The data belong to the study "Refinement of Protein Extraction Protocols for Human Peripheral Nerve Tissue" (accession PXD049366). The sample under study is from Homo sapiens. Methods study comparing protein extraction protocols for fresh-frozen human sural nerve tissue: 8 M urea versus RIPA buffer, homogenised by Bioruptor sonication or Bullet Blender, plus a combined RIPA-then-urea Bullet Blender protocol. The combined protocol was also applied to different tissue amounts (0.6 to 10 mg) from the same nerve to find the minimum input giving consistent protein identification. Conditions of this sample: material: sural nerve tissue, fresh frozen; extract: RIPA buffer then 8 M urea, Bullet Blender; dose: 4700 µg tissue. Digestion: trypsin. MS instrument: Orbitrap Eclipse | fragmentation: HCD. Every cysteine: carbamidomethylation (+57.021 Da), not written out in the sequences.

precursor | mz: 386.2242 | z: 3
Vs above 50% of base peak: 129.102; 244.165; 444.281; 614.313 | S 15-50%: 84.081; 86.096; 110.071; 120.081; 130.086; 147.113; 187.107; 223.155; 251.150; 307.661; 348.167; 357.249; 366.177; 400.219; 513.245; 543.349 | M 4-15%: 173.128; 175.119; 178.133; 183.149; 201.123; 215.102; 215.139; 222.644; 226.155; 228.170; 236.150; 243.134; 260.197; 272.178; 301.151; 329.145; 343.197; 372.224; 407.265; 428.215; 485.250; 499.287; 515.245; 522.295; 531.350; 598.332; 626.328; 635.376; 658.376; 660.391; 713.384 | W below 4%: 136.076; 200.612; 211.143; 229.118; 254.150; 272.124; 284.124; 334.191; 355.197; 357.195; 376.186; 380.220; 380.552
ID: VKGDVDVSLPK
Confidence: high, 99%
Elemental formula: C51H89N13O17
Precursor error: +0.7 ppm
Bonds covered: 8 of 10
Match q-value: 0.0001
Protein's organism: Homo sapiens
Order taken from the database: V1-K2, G3-D4
Interpreted peaks: 84.08 = Imm-K-NH3, 86.10 = Imm-L/I, 129.10 = y1-H2O+, 130.09 = y1-NH3+, 147.11 = y1+, 173.13 = SL-CO internal, 187.11 = VS internal, 200.61 = b4++, 201.12 = SL internal, 211.14 = b2-NH3+, 215.10 = DV internal, 222.64 = y4++, 226.16 = y2-H2O+, 228.17 = b2+, 244.17 = y2+, 272.12 = GDV internal, 272.18 = y5++, 301.15 = KGD internal, 307.66 = b6++, 357.20 = b7++, 357.25 = y3+, 372.22 = a4+, 380.22 = precursor-H2O+++, 380.55 = precursor-H2O+++ M+1, 400.22 = b4+, 444.28 = y4+, 499.29 = b5+, 543.35 = y5+, 614.31 = b6+, 658.38 = y6+, 713.38 = b7+